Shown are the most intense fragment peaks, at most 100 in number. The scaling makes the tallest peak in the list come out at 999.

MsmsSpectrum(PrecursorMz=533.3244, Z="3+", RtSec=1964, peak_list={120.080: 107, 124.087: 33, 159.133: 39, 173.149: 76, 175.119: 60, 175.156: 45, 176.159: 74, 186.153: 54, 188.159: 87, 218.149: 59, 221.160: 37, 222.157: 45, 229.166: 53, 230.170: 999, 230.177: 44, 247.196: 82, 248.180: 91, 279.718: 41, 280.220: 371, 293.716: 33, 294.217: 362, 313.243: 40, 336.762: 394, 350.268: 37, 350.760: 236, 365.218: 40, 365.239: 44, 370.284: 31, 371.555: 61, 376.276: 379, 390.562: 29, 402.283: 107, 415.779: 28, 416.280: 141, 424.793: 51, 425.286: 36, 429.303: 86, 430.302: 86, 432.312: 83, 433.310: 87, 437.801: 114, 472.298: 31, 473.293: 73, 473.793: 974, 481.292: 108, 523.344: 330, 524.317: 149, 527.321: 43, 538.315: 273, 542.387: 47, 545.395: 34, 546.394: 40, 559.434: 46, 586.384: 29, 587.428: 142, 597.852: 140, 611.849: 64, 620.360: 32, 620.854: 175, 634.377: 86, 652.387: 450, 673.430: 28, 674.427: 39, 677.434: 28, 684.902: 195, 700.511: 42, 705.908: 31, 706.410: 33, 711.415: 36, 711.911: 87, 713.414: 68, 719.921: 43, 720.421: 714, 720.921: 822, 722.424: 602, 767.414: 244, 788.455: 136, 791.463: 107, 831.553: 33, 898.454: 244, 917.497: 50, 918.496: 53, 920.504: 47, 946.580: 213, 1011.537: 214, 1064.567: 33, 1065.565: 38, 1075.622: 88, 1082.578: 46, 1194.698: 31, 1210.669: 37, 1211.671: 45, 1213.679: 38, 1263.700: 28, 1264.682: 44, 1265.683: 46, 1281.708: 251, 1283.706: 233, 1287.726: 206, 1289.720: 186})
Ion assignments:
y1+ +K[TMT6plex]	376.276
y2+ +F	523.344
y3+ +E	652.387
y4+ +D	767.414
y5+ +M	898.454
y6+ +I	1011.537
b1+ +[TMT6plex]-K[TMT6plex]	587.428
b1++	294.217
b2+ +I	700.511
b2++	350.760
b3+ +M	831.553
b3++	416.280
b4+ +D	946.580
b4++	473.793
b5+ +E	1075.622
b5++	538.315
b6++ +F	611.849
y3-H2O+	634.377
a1+	559.434
precursor-H2O+++	527.321
imm. F	120.080
tag ion	230.170
Peptide: [TMT6plex]-K[TMT6plex]IMDEFK[TMT6plex]
Confidence: high, 99%
Other candidates: none found
PTMs: a TMT 6/10/11-plex tag on the N-terminus, a TMT 6/10/11-plex tag on K1 and a TMT 6/10/11-plex tag on K7
Molecular formula: C65[13C]12H127N12[15N]3O18S
Monoisotopic mass: 1596.9518 Da
Bond coverage: 6 of 6
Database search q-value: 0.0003
Protein match: Vigilin (Hdlbp, Q9Z1A6)
Protein positions: 1152-1158
Precursor neutral mass: 1596.951 Da

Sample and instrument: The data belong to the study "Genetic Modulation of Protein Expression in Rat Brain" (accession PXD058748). Organism of origin: Rattus norvegicus. Conditions of this sample: material: whole brain. enzyme=trypsin. Fragmentation by HCD; spectra measured on Orbitrap Fusion.